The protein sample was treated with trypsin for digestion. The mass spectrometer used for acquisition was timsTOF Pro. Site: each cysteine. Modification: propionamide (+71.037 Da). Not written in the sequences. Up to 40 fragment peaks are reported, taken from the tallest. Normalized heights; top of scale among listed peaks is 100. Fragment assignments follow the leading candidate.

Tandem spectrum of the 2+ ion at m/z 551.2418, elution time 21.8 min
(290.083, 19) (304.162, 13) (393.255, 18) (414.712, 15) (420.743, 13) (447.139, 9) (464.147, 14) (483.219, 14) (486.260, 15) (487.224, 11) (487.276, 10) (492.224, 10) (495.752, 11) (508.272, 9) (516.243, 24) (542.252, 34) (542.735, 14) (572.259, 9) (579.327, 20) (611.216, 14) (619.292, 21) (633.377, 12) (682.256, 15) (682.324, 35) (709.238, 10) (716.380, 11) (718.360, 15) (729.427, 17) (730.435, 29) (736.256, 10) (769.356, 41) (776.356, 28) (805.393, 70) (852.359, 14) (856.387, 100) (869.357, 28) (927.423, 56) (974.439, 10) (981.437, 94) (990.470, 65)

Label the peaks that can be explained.
393.255 → y3 +FVK
508.272 → y4 +D
682.324 → y5 +C
769.356 → y6 +S
856.387 → y7 +S
927.423 → y8 +A
709.238 → b6
542.735 → p-NH3++
464.147 → internal SSCD

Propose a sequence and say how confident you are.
{"CASSCDFVK": "99%"}

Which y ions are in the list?
y3, y4, y5, y6, y7 and y8.

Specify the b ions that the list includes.
b6.